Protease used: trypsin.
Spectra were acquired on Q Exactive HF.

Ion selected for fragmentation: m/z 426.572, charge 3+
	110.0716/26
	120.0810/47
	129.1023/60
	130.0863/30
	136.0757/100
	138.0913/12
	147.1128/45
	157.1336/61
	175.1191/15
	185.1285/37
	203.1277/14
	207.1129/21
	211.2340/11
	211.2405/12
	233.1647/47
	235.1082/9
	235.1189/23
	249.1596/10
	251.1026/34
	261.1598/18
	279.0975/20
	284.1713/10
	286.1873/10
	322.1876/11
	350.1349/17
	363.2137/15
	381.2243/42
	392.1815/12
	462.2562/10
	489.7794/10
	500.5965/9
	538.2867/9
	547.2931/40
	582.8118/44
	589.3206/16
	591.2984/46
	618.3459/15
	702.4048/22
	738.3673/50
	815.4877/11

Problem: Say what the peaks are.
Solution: 147.1128 y1 +K, 284.1713 y2 +H, 381.2243 y3 +P, 589.3206 y5 +AH, 702.4048 y6 +L, 815.4877 y7 +I, 489.7794 y8^2 +Y, 547.2931 y9^2 +D, 582.8118 y10^2 +A, 185.1285 b2 +LA, 129.1023 y1-H2O, 130.0863 y1-NH3, 363.2137 y3-H2O, 538.2867 y9-H2O^2, 157.1336 a2, 235.1189 int(HP), 251.1026 int(DY-CO), 279.0975 int(DY), 322.1876 int(LAH), 350.1349 int(ADY), 392.1815 int(DYI), 110.0716 immonium H, 136.0757 immonium Y

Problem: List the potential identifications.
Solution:
1. LADYILAHPHK (prob. 0.99)

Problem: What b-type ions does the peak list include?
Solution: b2.